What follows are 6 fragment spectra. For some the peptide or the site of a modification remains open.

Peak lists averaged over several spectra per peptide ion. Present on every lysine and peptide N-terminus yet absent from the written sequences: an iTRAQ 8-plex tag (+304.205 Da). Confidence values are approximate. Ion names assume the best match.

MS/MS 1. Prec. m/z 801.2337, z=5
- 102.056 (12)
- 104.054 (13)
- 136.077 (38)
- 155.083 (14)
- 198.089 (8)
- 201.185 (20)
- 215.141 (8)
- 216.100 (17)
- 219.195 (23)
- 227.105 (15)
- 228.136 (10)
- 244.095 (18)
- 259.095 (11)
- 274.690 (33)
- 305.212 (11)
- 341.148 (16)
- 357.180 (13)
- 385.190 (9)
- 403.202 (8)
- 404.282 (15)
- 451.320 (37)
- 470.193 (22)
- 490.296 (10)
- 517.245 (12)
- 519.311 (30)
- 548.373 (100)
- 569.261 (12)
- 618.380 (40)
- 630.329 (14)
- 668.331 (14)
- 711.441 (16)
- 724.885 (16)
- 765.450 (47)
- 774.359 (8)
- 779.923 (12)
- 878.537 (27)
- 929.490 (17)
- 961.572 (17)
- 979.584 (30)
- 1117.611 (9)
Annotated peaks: 451.320 is y1+; 548.373 is y2+; 274.690 is y2++; 711.441 is y3+; 779.923 is y11++; 404.282 is b1+; 519.311 is b2+; 618.380 is b3+; 765.450 is b4+; 878.537 is b5+; 979.584 is b6+; 961.572 is b6-H2O+; 155.083 is PG internal; 198.089 is NT-H2O internal; 215.141 is LT internal; 216.100 is NT internal; 227.105 is PE internal; 228.136 is IN internal; 244.095 is EN internal; 341.148 is PEN internal; 357.180 is INE internal; 403.202 is PGFT internal; 470.193 is PENE internal; 517.245 is PGFTN internal; 569.261 is PENEV internal; 630.329 is PGFTNI internal; 668.331 is PENEVV internal; 102.056 is E immonium; 104.054 is M immonium; 136.077 is Y immonium; 305.212 is whole tag
Call: VDVFLTPENEVVINEINTLPGFTNISMYPK [0.90]
Formula: C169[13C]14H289N41[15N]2O54S
Explained intensity: 85%

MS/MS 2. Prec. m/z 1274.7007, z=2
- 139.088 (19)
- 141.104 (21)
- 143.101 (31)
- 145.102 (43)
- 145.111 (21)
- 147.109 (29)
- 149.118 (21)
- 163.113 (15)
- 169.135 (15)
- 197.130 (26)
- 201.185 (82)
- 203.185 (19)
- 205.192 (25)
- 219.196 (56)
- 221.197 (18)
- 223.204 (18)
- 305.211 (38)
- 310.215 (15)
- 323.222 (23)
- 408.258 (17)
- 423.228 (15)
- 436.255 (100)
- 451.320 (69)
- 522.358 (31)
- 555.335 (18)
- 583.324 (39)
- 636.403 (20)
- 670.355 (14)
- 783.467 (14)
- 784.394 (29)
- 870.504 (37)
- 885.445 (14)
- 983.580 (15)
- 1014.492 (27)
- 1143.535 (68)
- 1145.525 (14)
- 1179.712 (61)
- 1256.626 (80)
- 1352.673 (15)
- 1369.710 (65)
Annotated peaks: 451.320 is y1+; 522.358 is y2+; 636.403 is y3+; 783.467 is y4+; 870.504 is y5+; 983.580 is y6+; 1179.712 is y8+; 436.255 is b1+; 583.324 is b2+; 670.355 is b3+; 784.394 is b4+; 885.445 is b5+; 1014.492 is b6+; 1143.535 is b7+; 1256.626 is b8+; 1369.710 is b9+; 1352.673 is b9-NH3+; 408.258 is a1+; 555.335 is a2+; 169.135 is PV-CO internal; 197.130 is PV internal; 310.215 is LPV internal; 305.211 is whole tag
Call: MFSNTEELLPVISFNAK [0.99]
Formula: C102[13C]14H186N26[15N]2O33S
Explained intensity: 64%

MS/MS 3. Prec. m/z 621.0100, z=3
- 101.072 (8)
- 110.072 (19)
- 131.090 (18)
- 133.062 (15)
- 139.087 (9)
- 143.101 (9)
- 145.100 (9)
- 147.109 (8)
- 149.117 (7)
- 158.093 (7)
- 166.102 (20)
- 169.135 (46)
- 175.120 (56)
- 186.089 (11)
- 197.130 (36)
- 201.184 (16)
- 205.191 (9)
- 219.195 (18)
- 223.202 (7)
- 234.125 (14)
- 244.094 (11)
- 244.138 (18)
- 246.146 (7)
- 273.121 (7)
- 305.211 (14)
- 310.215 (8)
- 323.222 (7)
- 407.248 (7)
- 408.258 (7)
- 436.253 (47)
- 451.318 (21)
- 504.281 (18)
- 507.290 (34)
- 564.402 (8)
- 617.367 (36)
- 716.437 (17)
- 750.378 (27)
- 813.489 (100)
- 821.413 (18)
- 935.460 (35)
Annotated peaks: 175.120 is y1+; 504.281 is y4+; 617.367 is y5+; 716.437 is y6+; 813.489 is y7+; 407.248 is y7++; 436.253 is b1+; 507.290 is b2+; 750.378 is b4+; 821.413 is b5+; 935.460 is b6+; 158.093 is y1-NH3+; 273.121 is y2-NH3+; 408.258 is a1+; 169.135 is PV-CO internal; 186.089 is AN internal; 197.130 is PV internal; 244.094 is N[Deamidated]Q internal; 310.215 is IPV internal; 101.072 is Q immonium; 305.211 is whole tag
Call: MAN[Deamidated]QANIPVITLDR [0.98]
Formula: C73[13C]7H137N22[15N]O25S
Explained intensity: 70%

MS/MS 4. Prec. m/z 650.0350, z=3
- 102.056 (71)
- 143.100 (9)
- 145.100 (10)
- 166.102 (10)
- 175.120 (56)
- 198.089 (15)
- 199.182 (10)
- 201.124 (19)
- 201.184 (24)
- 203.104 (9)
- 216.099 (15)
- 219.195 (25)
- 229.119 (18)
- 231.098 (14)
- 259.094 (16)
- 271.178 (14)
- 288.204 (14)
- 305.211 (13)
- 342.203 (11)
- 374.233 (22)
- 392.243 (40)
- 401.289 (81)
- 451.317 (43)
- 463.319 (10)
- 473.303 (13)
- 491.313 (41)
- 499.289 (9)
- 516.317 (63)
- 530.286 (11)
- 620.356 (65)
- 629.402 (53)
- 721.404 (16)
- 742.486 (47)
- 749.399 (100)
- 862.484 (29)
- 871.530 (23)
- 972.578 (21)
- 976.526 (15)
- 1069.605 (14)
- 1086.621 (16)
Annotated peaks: 175.120 is y1+; 288.204 is y2+; 401.289 is y3+; 516.317 is y4+; 629.402 is y5+; 742.486 is y6+; 871.530 is y7+; 972.578 is y8+; 1086.621 is y9+; 392.243 is b1+; 491.313 is b2+; 620.356 is b3+; 749.399 is b4+; 862.484 is b5+; 976.526 is b6+; 271.178 is y2-NH3+; 499.289 is y4-NH3+; 473.303 is b2-H2O+; 463.319 is a2+; 721.404 is a4+; 198.089 is NT-H2O internal; 201.124 is VE-CO internal; 203.104 is TE-CO internal; 216.099 is NT internal; 229.119 is VE internal; 231.098 is TE internal; 259.094 is EE internal; 342.203 is LLN[Deamidated] internal; 102.056 is E immonium; 305.211 is whole tag
Call: SVEELNTELLN[Deamidated]LLR [0.99]
Formula: C78[13C]7H146N21[15N]O29
Explained intensity: 84%

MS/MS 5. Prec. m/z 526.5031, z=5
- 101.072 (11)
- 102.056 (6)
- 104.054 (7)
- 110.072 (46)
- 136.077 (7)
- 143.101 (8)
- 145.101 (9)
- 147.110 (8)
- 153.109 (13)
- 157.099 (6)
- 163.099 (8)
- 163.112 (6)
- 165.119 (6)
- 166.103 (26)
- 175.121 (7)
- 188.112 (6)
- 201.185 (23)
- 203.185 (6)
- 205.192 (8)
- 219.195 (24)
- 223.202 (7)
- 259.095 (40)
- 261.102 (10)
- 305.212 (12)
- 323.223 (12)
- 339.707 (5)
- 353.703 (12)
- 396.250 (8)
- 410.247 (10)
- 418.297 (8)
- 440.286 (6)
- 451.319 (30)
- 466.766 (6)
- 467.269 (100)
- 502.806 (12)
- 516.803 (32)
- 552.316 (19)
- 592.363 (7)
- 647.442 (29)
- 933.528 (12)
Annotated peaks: 451.319 is y1+; 647.442 is y3+; 592.363 is y8++; 353.703 is b3++; 410.247 is b4++; 933.528 is b5+; 467.269 is b5++; 516.803 is b6++; 552.316 is b7++; 101.072 is Q immonium; 104.054 is M immonium; 110.072 is H immonium; 305.212 is whole tag
Call: RNMINVALNN[Deamidated]GTLQHPVK [0.80]; else RNMINVALN[Deamidated]NGTLQHPVK [0.10]

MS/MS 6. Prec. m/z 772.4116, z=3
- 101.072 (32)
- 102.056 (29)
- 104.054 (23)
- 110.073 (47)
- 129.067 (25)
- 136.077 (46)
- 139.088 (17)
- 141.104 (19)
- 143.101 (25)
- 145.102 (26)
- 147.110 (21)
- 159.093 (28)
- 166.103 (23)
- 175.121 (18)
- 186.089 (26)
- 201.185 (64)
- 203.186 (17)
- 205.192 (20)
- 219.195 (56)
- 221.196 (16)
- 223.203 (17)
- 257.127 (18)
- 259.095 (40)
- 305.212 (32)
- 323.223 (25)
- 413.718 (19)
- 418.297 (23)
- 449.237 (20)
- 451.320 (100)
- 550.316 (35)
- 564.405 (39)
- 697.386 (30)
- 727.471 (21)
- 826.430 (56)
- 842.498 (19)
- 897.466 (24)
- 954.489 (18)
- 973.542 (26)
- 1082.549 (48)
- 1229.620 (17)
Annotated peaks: 451.320 is y1+; 564.405 is y2+; 727.471 is y3+; 842.498 is y4+; 973.542 is y5+; 550.316 is b3+; 697.386 is b4+; 826.430 is b5+; 897.466 is b6+; 954.489 is b7+; 1082.549 is b8+; 1229.620 is b9+; 129.067 is AG internal; 186.089 is GQ internal; 257.127 is AGQ internal; 101.072 is Q immonium; 102.056 is E immonium; 104.054 is M immonium; 136.077 is Y immonium; 305.212 is whole tag
Call: SSAFEAGQFIMDYLK [0.99]
Formula: C92[13C]14H163N23[15N]2O30S
Explained intensity: 55%

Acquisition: The sample was taken from Escherichia coli. Peptides were fragmented with HCD.